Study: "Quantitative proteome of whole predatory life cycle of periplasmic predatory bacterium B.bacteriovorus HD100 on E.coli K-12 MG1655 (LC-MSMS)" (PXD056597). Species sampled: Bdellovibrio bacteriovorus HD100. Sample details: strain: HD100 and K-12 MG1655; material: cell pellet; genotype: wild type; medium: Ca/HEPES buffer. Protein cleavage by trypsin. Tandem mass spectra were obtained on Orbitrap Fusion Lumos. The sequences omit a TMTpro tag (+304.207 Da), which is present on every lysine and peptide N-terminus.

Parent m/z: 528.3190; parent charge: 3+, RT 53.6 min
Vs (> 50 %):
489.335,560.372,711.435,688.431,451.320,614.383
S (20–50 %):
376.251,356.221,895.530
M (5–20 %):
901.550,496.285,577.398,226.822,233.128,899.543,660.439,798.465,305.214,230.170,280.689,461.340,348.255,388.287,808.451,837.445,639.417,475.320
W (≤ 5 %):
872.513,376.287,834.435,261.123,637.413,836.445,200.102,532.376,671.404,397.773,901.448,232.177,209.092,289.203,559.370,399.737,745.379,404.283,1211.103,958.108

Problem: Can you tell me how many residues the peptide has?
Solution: Its length is 9 residues.

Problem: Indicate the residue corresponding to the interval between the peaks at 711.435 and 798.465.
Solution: For a gap of 87.030, the match is serine (S), with residue mass 87.032.

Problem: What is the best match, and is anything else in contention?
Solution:
1. ALAQPSPYK: 0.99

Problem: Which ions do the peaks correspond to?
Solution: 451.320 is y1 | 614.383 is y2 | 711.435 is y3 | 356.221 is y3++ | 798.465 is y4 | 399.737 is y4++ | 376.251 is b1 | 489.335 is b2 | 560.372 is b3 | 688.431 is b4 | 872.513 is b6 | 671.404 is b4-NH3 | 348.255 is a1 | 461.340 is a2 | 532.376 is a3 | 660.439 is a4 | 200.102 is AQ internal | 233.128 is PY-CO internal | 261.123 is PY internal | 305.214 is whole tag

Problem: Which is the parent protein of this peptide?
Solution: UvrABC system protein A (uvrA, A0A162GB96), residues 592 to 600; the same sequence is also encoded elsewhere (other genes: 1).